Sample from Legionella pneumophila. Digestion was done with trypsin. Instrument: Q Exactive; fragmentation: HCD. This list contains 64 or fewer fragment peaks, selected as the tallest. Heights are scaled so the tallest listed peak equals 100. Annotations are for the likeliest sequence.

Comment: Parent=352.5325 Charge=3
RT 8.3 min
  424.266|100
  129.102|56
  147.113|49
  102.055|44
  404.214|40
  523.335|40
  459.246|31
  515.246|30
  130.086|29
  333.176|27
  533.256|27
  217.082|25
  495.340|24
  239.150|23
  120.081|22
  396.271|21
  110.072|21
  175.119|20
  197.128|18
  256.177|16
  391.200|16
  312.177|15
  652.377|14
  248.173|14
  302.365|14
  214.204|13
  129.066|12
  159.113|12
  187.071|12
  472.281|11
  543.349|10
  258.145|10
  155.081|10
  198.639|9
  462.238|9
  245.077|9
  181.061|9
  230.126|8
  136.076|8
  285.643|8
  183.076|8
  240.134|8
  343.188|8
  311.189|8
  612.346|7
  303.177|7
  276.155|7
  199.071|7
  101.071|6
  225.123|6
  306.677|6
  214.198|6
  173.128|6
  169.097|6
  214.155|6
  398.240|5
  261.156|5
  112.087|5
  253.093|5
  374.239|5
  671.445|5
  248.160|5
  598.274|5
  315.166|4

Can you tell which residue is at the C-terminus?
The residue is lysine (K).

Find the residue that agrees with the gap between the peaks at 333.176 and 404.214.
For a gap of 71.038, the match is alanine (A), with residue mass 71.037.

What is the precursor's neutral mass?
1054.576 Da, from (m/z − 1.00728) × 3.

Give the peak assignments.
147.113 y1+
276.155 y2+
333.176 y3+
404.214 y4+
533.256 y5+
256.177 b2+
424.266 b4+
523.335 b5+
652.377 b6+
129.102 y1-H2O+
130.086 y1-NH3+
258.145 y2-H2O+
315.166 y3-H2O+
515.246 y5-H2O+
239.150 b2-NH3+
120.081 b2-NH3++
396.271 a4+
495.340 a5+
101.071 internal-AG-CO
129.066 internal-AG
169.097 internal-PA
187.071 internal-GE
102.055 imm E
112.087 imm R-NH3

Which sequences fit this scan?
VRPAVEAGEK, probability 99%